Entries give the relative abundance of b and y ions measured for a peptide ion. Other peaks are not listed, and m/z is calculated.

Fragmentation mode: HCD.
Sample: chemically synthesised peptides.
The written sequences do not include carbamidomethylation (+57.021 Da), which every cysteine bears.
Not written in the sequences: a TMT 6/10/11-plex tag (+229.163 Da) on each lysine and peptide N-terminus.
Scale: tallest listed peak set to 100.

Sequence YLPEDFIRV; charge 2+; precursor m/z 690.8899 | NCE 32
274.187; I=5 <y2>
387.271; I=4 <y3>
393.234; I=62 <b1>
438.235; I=2 <y7(2+)>
506.318; I=77 <b2>
534.340; I=100 <y4>
603.370; I=1 <b3>
632.350; I=36 <b8(2+)>
649.367; I=20 <y5>
732.413; I=19 <b4>
778.409; I=2 <y6>
847.440; I=89 <b5>
875.462; I=46 <y7>
988.546; I=19 <y8>
994.508; I=24 <b6>
1107.592; I=8 <b7>

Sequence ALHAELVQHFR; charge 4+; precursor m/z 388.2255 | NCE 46
175.119; I=34 <y1>
230.127; I=4 <y3(2+)>
276.179; I=77 <b3(2+)>
301.207; I=83 <b1>
311.697; I=15 <b4(2+)>
322.187; I=28 <y2>
376.219; I=11 <b5(2+)>
414.291; I=100 <b2>
459.246; I=11 <y3>
551.350; I=17 <b3>
587.305; I=5 <y4>
622.387; I=4 <b4>
686.373; I=3 <y5>
751.430; I=3 <b5>
799.457; I=1 <y6>

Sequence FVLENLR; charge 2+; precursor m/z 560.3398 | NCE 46
175.119; I=100 <y1>
288.203; I=14 <y2>
377.239; I=59 <b1>
402.246; I=22 <y3>
476.307; I=55 <b2>
531.289; I=4 <y4>
589.391; I=28 <b3>
644.373; I=6 <y5>
718.434; I=21 <b4>
743.441; I=7 <y6>
832.477; I=7 <b5>

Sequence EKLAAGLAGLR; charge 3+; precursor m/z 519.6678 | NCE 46
175.119; I=77 <y1>
288.203; I=4 <y2>
329.206; I=2 <y7(2+)>
345.224; I=7 <y3>
358.739; I=20 <b2(2+)>
359.213; I=19 <b1>
415.281; I=20 <b3(2+)>
416.262; I=9 <y4>
450.800; I=32 <b4(2+)>
486.318; I=32 <b5(2+)>
514.829; I=100 <b6(2+)>
529.346; I=6 <y5>
571.371; I=32 <b7(2+)>
586.367; I=16 <y6>
599.895; I=7 <y10(2+)>
606.889; I=13 <b8(2+)>
635.400; I=8 <b9(2+)>
657.404; I=24 <y7>
716.471; I=6 <b2>
728.441; I=24 <y8>
829.555; I=3 <b3>
841.525; I=17 <y9>
900.592; I=4 <b4>
971.629; I=3 <b5>
1028.651; I=8 <b6>

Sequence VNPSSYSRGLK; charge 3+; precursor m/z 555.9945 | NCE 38
329.239; I=67 <b1>
376.276; I=83 <y1>
443.282; I=100 <b2>
489.360; I=17 <y2>
546.381; I=100 <y3>
560.801; I=33 <b8(2+)>
612.351; I=67 <y9(2+)>
627.366; I=17 <b4>
669.372; I=100 <y10(2+)>
714.398; I=33 <b5>

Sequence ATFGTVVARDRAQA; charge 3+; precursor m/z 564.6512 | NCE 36
218.114; I=8 <y2>
301.207; I=19 <b1>
402.255; I=27 <b2>
443.746; I=8 <y8(2+)>
445.252; I=42 <y4>
549.323; I=27 <b3>
560.279; I=19 <y5>
566.837; I=12 <b9(2+)>
572.315; I=8 <y11(2+)>
606.345; I=42 <b4>
624.351; I=54 <b10(2+)>
645.849; I=12 <y12(2+)>
696.373; I=27 <y13(2+)>
707.393; I=100 <b5>
737.920; I=12 <b12(2+)>
806.461; I=54 <b6>

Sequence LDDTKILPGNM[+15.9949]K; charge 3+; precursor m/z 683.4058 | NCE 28
396.218; I=14 <y5(2+)>
458.281; I=9 <b2>
516.310; I=9 <b5(2+)>
572.853; I=27 <b6(2+)>
573.308; I=18 <b3>
629.395; I=100 <b7(2+)>
738.455; I=18 <y9(2+)>
791.428; I=27 <y5>